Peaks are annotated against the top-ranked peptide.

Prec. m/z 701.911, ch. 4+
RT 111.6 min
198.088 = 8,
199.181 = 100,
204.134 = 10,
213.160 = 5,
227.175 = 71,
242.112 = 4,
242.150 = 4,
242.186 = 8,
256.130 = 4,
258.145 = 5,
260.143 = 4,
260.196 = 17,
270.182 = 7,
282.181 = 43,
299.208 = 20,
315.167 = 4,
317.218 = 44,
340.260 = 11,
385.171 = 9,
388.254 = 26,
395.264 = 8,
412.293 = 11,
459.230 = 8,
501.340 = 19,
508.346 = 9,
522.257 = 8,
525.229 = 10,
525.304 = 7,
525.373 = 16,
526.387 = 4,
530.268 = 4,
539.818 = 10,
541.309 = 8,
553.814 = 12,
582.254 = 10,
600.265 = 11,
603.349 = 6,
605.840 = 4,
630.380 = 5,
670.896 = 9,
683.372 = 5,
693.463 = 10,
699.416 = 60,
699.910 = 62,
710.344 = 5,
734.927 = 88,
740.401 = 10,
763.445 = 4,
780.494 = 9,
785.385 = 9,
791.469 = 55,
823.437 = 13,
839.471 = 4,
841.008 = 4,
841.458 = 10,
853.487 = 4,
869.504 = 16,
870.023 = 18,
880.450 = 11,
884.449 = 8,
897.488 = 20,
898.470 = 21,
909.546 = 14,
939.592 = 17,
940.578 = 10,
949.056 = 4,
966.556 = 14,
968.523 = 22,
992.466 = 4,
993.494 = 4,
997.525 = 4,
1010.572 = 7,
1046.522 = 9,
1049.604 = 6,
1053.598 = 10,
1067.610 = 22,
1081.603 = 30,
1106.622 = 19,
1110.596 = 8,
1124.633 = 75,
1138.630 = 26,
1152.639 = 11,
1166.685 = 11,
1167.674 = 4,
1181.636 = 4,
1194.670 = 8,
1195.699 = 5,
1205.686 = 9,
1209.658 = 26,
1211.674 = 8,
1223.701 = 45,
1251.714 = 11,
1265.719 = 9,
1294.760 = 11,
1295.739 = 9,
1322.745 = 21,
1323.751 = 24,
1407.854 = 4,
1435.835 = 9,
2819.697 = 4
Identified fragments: a2 = 199.181, internal-VI = 213.160, b2 = 227.175, internal-IAG = 242.150, y2-H2O = 242.186, internal-PAS = 256.130, internal-TGV = 258.145, y2 = 260.196, internal-GVI = 270.182, y3-H2O = 299.208, internal-GTGV = 315.167, y3 = 317.218, b3 = 340.260, internal-PASE = 385.171, y4 = 388.254, internal-LLK(cam) = 412.293, y5 = 501.340, b4-NH3 = 508.346, b10-H2O++ = 525.304, b4 = 525.373, b11-H2O++ = 553.814, b12-H2O++ = 603.349, y6 = 630.380, y13++ = 670.896, b6 = 693.463, y14++ = 699.416, y15++ = 734.927, b7 = 780.494, y16++ = 791.469, y17++ = 841.008, y18++ = 869.504, b8 = 909.546, y9 = 939.592, b9 = 966.556, b10-H2O = 1049.604, b10 = 1067.610, b11-H2O = 1106.622, b11 = 1124.633, b23++ = 1152.639, a12 = 1195.699, b12-H2O = 1205.686, b12 = 1223.701, y13-NH3 = 1323.751
Best match: ILLK(cam)PASEGTGVIAGGSTRPIVELAGIK
Confidence: 90%
Share of listed intensity explained: 59%
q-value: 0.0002
From protein: Small ribosomal subunit protein uS5 (rpsE, P66572)
Observed mass: 2803.615 Da

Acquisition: Recorded for this sample: organism: Helicobacter pylori. The sample was digested using trypsin.